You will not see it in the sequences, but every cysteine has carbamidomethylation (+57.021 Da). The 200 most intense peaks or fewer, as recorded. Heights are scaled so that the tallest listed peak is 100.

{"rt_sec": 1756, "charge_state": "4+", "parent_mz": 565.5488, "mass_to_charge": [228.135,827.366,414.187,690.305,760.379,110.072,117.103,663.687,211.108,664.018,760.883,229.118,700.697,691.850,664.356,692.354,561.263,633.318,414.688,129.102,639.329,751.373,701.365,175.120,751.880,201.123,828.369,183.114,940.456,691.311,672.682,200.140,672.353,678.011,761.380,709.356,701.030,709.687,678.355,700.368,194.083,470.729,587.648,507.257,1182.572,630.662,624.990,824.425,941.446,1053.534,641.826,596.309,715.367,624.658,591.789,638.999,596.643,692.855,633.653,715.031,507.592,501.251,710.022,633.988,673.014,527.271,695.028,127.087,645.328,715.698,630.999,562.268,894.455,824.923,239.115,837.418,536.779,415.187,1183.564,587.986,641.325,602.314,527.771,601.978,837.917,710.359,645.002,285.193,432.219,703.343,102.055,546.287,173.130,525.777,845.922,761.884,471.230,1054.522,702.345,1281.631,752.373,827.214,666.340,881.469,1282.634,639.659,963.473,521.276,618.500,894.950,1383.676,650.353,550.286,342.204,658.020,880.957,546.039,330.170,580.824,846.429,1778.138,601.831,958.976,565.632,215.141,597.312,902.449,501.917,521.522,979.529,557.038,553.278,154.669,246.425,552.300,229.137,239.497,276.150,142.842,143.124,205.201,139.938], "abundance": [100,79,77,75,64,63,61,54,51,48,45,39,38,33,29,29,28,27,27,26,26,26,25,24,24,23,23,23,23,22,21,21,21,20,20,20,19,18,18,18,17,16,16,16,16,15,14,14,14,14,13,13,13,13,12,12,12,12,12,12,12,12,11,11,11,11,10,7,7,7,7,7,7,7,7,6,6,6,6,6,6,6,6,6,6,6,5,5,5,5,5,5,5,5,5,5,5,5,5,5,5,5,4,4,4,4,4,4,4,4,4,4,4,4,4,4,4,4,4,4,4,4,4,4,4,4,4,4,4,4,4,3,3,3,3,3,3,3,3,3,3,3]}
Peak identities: 102.055 = E immonium, 110.072 = H immonium, 173.130 = internal-TV-CO, 175.120 = y(1), 183.114 = internal-TV-H2O, 200.140 = a(2), 201.123 = internal-TV, 211.108 = b(2)-NH3, 228.135 = b(2), 229.118 = internal-VE, 229.137 = b(2) M+1, 239.115 = internal-HT, 285.193 = internal-LK[+43.0058], 342.204 = internal-VEL, 414.187 = y(6)++, 414.688 = y(6)++ M+1, 415.187 = y(6)++ M+2, 432.219 = y(3), 470.729 = y(7)++, 471.230 = y(7)++ M+1, 507.257 = y(12)+++, 507.592 = y(12)+++ M+1, 527.271 = y(8)++, 527.771 = y(8)++ M+1, 552.300 = b(5)-NH3, 561.263 = y(4), 562.268 = y(4) M+1, 591.789 = y(9)++, 601.978 = y(14)+++, 602.314 = y(14)+++ M+1, 641.325 = y(10)++, 645.002 = y(15)+++, 678.011 = y(16)+++, 690.305 = y(5), 691.311 = y(5) M+1, 691.850 = y(11)++, 692.354 = y(11)++ M+1, 692.855 = y(11)++ M+2, 751.373 = y(12)-H2O++, 751.880 = y(12)-H2O++ M+1, 760.379 = y(12)++, 760.883 = y(12)++ M+1, 761.380 = y(12)++ M+2, 761.884 = y(12)++ M+3, 827.366 = y(6), 828.369 = y(6) M+1, 837.418 = y(13)-NH3++, 837.917 = y(13)-NH3++ M+1, 845.922 = y(13)++, 846.429 = y(13)++ M+1, 940.456 = y(7), 1053.534 = y(8), 1182.572 = y(9), 1281.631 = y(10), 1282.634 = y(10) M+1
Top hit: VQVELK[+43.0058]HTVEILHEEQER - 85%
PTMs: carbamylation on K6
Chemical formula: C97H159N29O33
Mass error: +0.3 ppm
Intensity explained: 56%
Bond coverage: 15 of 17
Precursor neutral mass: 2258.166 Da
Order taken from the database: V1-Q2, Q16-E17

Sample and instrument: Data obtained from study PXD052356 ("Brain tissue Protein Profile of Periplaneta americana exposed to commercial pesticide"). Origin (species): Periplaneta americana. Proteome of brain tissue from American cockroaches killed by exposure to a commercial pesticide (Laxman Rekha) was profiled to identify proteins expressed under pesticide stress. A single pooled brain lysate from treated insects was analysed. Brain lysate in urea/thiourea buffer, TCEP/DTT reduction, trypsin digestion, desalting; EASY-nLC 1200 with PepMap C18 50 cm column, 60 min gradient; Q Exactive Plus Orbitrap, m/z 350-2000. The sample: material: brain tissue; treatment: commercial pesticide (Laxman Rekha). Enzyme: trypsin. Fragmentation mode: HCD.